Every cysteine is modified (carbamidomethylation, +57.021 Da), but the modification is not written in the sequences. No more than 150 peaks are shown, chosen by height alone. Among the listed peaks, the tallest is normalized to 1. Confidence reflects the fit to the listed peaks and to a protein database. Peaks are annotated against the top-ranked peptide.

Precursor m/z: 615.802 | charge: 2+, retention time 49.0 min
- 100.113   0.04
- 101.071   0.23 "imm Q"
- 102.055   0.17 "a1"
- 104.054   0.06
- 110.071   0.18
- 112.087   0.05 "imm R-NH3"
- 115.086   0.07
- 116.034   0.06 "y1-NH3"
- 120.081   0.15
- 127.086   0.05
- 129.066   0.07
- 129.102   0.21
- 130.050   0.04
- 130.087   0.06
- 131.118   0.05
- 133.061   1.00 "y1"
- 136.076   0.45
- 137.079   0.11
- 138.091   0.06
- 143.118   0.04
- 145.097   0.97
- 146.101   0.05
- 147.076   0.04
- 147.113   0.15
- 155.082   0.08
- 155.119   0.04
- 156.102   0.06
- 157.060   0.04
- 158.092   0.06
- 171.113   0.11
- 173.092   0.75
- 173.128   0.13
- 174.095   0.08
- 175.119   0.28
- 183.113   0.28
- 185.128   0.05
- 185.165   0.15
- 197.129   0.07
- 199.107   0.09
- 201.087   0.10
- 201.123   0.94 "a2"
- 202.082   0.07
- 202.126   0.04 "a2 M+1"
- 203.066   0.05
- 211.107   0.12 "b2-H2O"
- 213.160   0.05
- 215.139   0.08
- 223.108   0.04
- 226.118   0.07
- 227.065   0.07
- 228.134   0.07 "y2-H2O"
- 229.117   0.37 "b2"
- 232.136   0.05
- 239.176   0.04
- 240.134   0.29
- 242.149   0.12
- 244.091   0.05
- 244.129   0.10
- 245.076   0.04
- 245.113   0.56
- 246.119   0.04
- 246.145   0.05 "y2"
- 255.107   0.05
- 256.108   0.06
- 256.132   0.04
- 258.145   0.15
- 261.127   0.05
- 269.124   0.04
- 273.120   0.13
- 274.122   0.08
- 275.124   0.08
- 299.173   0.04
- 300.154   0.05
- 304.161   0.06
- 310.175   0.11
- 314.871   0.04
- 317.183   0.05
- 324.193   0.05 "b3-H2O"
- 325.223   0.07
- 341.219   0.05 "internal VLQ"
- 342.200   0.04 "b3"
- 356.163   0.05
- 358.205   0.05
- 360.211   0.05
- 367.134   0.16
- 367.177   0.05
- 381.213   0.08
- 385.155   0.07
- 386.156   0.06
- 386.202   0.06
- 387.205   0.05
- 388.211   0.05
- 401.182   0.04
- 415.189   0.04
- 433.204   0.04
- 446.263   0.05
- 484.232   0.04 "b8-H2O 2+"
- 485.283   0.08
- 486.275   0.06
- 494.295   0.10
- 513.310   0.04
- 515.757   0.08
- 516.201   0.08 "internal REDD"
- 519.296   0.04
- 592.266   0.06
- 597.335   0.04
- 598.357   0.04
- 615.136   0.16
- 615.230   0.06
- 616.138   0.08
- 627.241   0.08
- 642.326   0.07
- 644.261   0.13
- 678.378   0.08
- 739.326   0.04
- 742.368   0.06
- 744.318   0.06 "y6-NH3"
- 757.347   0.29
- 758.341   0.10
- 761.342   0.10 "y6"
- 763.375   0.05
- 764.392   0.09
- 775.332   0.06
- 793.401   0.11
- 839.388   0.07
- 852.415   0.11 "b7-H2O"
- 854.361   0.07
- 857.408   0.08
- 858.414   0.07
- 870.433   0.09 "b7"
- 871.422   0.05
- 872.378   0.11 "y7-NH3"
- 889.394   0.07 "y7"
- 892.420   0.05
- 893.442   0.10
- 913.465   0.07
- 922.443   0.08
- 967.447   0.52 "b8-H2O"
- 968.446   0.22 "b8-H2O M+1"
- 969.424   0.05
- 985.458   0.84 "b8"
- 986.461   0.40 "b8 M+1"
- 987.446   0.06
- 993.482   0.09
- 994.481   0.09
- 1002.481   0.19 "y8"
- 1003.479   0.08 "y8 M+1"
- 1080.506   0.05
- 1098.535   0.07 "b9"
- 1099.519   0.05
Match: EVLQREDDLN
Confidence: confident, 99%
Modifications: none | Elemental formula: C50H83N15O21

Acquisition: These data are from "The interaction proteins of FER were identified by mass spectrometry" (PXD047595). The material is from Arabidopsis thaliana. The digestion used trypsin. Acquisition: HCD on Q Exactive Plus.